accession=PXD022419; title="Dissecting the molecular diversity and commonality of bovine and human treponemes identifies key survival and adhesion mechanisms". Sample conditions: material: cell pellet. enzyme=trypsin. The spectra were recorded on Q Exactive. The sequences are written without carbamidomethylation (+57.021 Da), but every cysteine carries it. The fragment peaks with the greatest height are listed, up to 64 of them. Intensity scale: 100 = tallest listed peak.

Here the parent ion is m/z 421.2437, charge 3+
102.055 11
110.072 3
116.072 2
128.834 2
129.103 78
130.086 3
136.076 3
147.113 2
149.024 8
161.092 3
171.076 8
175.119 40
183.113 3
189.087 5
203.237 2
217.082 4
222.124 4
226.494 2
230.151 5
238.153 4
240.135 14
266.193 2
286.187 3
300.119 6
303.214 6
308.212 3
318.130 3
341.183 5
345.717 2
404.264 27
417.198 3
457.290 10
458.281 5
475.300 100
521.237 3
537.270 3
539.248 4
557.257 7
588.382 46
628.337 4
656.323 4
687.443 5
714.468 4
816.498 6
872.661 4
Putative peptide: EKTSEVIATKR, high
Chemical formula: C53H96N16O19; Theoretical neutral mass: 1260.7038 Da; Mass error: +4.4 ppm; Explained intensity: 69%; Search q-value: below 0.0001
Matched peaks: a1 at 102.06, internal-TS-CO at 161.09, internal-TS-H2O at 171.08, y1 at 175.12, internal-TS at 189.09, internal-SE at 217.08, a2 at 230.15, y4++ at 238.15, b2-H2O at 240.14, y2-NH3 at 286.19, internal-TSE-H2O at 300.12, y2 at 303.21, internal-TSE at 318.13, b3-H2O at 341.18, y3 at 404.26, internal-TSEV at 417.20, y4-H2O at 457.29, y4 at 475.30, b5-H2O at 557.26, y5 at 588.38, b6-H2O at 656.32, y6 at 687.44, y7 at 816.50